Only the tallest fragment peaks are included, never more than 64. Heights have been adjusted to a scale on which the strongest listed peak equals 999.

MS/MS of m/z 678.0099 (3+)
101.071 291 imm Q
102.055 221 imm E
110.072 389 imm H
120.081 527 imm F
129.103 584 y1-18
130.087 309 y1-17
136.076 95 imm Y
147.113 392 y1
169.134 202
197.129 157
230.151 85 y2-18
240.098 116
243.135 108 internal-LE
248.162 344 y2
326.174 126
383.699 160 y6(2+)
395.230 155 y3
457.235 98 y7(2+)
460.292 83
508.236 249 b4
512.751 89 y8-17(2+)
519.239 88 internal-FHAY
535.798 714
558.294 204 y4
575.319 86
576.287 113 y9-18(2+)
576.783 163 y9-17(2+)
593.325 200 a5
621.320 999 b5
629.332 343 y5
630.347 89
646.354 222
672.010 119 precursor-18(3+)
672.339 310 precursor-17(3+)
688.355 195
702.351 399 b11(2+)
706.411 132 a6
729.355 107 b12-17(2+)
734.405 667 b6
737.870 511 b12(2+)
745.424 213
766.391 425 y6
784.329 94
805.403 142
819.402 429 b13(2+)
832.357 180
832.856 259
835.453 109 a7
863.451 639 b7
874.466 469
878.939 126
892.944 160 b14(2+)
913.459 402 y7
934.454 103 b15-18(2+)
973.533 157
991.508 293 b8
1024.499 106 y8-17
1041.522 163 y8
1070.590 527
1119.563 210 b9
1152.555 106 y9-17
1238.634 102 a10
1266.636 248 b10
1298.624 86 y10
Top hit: RMYGILEQQFHAYFTK [very strong, 99%]
Mods: none | Elemental formula: C95H138N24O24S | Theoretical neutral mass: 2031.0037 Da | Mass error: +2.1 ppm | Bond coverage: 12 of 15 | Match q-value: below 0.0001 | Precursor neutral mass: 2031.008 Da | Order not fixed by the main ion series: R1-G4

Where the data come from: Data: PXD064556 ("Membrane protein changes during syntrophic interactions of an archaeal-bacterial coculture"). The study covers Nitratidesulfovibrio vulgaris str. Hildenborough and Methanococcus maripaludis S2. Peptides were generated by digestion with trypsin. Acquisition: HCD on Orbitrap Exploris 480.